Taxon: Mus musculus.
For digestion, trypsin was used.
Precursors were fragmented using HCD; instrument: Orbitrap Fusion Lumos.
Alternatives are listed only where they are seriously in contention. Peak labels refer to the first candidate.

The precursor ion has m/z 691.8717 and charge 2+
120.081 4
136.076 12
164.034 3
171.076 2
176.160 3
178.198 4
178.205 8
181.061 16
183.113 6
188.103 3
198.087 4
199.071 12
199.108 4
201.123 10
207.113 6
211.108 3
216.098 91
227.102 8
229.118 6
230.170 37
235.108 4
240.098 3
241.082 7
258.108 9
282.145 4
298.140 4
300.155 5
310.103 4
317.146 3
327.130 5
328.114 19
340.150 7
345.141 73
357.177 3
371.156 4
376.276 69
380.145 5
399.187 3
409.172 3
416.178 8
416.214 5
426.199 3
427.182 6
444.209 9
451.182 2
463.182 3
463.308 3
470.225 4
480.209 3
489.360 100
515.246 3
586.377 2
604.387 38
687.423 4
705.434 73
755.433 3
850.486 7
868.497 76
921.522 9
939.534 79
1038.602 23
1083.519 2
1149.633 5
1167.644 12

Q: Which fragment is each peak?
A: y1 +K(tmt) (376.276), y2 +I (489.360), y3 +D (604.387), y4 +T (705.434), y5 +Y (868.497), y6 +A (939.534), y7 +V (1038.602), y8 +E (1167.644), b2 +SQ (216.098), b3 +E (345.141), b4 +V (444.209), b5 +A (515.246), y3-H2O (586.377), y4-H2O (687.423), y5-H2O (850.486), y6-H2O (921.522), y8-H2O (1149.633), b2-H2O (198.087), b2-NH3 (199.071), b3-H2O (327.130), b3-NH3 (328.114), b4-H2O (426.199), b4-NH3 (427.182), a2 (188.103), a3 (317.146), a4 (416.214), int. EV-CO (201.123), int. AY-CO (207.113), int. EV-H2O (211.108), int. EV (229.118), int. AY (235.108), int. QE-H2O (240.098), int. QE (258.108), int. EVA-H2O (282.145), int. EVA (300.155), int. QEV (357.177), int. YTD (380.145), int. AYTD (451.182), immonium Y (136.076), whole tag (230.170)

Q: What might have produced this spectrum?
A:
  SQEVAYTDIK(tmt) | 99%

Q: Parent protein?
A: Glycogen synthase kinase-3 alpha (Gsk3a, Q2NL51), residues 114 to 123.

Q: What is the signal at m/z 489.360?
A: m/z 489.360 is due to y2, that is, the last 2 residues (IK), charge 1+.